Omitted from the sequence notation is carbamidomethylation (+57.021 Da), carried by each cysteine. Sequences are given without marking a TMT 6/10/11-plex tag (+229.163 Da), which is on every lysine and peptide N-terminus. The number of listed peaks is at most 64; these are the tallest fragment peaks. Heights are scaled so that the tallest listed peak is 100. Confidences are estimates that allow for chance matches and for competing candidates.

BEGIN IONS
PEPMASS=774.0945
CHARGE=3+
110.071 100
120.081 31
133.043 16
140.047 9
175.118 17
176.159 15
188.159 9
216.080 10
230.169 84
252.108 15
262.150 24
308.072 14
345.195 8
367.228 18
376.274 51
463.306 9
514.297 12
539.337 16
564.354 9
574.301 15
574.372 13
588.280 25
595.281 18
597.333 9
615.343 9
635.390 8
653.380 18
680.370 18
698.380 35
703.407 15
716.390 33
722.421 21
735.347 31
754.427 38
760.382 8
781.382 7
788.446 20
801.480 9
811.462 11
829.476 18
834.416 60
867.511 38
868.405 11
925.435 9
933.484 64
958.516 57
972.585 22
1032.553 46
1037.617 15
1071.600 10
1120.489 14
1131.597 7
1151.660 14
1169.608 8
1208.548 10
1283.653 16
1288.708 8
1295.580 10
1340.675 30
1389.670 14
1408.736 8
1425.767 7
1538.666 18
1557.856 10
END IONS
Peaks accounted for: {"y1": 376.274, "y2": 539.337, "y3": 653.380, "y4": 754.427, "y5": 867.511, "y7": 1037.617, "y8": 1151.660, "y9": 1288.708, "b3": 588.280, "b4": 735.347, "b5": 834.416, "b6": 933.484, "b7": 1032.553, "b8": 1169.608, "b9": 1283.653, "b10": 1340.675, "internal-HN": 252.108, "immonium H": 110.071, "immonium F": 120.081, "tag ion": 230.169}
Rank 1: ENDFVVVHNGIITNYK
Confidence: 0.99
Monoisotopic mass: 2319.2629 Da; Precursor mass error: -0.5 ppm; Explained intensity: 53%; Backbone bonds with an ion: 13 of 15; Protein: glutamine--fructose-6-phosphate transaminase (isomerizing) (NEMVEDRAFT_v1g175439, A7SXV0); Residues: 107-122; Neutral mass: 2319.262 Da; Residues the ladder does not order: E1-D3

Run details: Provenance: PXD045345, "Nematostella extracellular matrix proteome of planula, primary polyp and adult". Organism: Nematostella vectensis. Experimental condition: material: decellularized mesoglea (extracellular matrix). The proteins had been digested by trypsin. Mass spectrometer used: Q Exactive.